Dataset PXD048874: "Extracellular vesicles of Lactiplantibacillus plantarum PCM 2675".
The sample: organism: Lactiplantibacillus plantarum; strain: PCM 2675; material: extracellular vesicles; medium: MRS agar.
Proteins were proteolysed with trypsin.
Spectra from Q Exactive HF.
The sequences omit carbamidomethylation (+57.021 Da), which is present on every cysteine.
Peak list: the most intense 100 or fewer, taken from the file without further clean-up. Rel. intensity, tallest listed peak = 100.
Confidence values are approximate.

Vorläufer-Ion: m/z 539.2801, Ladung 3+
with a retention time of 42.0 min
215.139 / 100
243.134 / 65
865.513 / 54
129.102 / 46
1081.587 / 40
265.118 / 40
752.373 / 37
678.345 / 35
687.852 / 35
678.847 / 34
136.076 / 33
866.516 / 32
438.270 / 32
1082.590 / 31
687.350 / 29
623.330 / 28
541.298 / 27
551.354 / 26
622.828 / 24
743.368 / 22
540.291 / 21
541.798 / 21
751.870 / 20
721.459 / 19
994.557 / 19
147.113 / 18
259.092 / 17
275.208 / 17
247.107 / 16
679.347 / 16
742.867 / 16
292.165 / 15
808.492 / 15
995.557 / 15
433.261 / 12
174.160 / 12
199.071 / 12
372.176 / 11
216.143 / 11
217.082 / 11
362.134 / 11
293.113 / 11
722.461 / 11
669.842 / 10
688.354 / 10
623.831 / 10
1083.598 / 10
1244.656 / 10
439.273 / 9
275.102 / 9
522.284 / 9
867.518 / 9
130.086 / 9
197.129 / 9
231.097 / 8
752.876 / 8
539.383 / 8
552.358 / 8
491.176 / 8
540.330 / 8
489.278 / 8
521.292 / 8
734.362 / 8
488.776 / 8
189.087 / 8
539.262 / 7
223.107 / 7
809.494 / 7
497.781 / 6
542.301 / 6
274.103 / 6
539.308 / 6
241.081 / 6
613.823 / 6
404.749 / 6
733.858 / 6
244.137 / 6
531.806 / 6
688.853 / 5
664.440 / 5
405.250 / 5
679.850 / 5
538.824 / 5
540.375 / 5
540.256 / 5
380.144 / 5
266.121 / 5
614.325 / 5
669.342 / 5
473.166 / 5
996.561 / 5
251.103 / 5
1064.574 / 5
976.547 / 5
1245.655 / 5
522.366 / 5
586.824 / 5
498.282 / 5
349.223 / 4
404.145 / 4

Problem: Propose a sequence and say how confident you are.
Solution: LEEYSEGSGLIYKK, probability 99%

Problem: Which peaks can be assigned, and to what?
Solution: 129.102 (y1-H2O), 130.086 (y1-NH3), 136.076 (imm Y), 147.113 (y1), 189.087 (int(SE-CO)), 199.071 (int(SE-H2O)), 215.139 (a2), 216.143 (a2 iso1), 217.082 (int(SE)), 223.107 (int(YS-CO)), 231.097 (int(EE-CO)), 241.081 (int(EE-H2O)), 243.134 (b2), 244.137 (b2 iso1), 251.103 (int(YS)), 259.092 (int(EE)), 265.118 (int(EY-CO)), 266.121 (int(EY-CO) iso1), 274.103 (int(SEG)), 275.102 (int(EY-H2O)), 275.208 (y2), 292.165 (int(YK)), 293.113 (int(EY)), 362.134 (int(EYS-H2O)), 372.176 (b3), 380.144 (int(EYS)), 404.749 (y7(2+)), 405.250 (int(IYK)), 433.261 (y8(2+)), 438.270 (y3), 439.273 (y3 iso1), 488.776 (y9-H2O(2+)), 489.278 (y9-H2O(2+) iso1), 497.781 (y9(2+)), 498.282 (y9(2+) iso1), 541.298 (y10(2+)), 541.798 (y10(2+) iso1), 542.301 (y10(2+) iso2), 551.354 (y4), 552.358 (y4 iso1), 613.823 (y11-H2O(2+)), 614.325 (y11-H2O(2+) iso1), 622.828 (y11(2+)), 623.330 (y11(2+) iso1), 623.831 (y11(2+) iso2), 664.440 (y5), 678.345 (y12-H2O(2+)), 678.847 (y12-H2O(2+) iso1), 679.347 (y12-H2O(2+) iso2), 679.850 (y12-H2O(2+) iso3), 687.350 (y12(2+)), 687.852 (y12(2+) iso1), 688.354 (y12(2+) iso2), 688.853 (y12(2+) iso3), 721.459 (y6), 722.461 (y6 iso1), 742.867 (y13-H2O(2+)), 743.368 (y13-H2O(2+) iso1), 751.870 (y13(2+)), 808.492 (y7), 809.494 (y7 iso1), 865.513 (y8), 866.516 (y8 iso1), 867.518 (y8 iso2), 976.547 (y9-H2O), 994.557 (y9), 995.557 (y9 iso1), 996.561 (y9 iso2), 1081.587 (y10), 1082.590 (y10 iso1), 1083.598 (y10 iso2), 1244.656 (y11), 1245.655 (y11 iso1)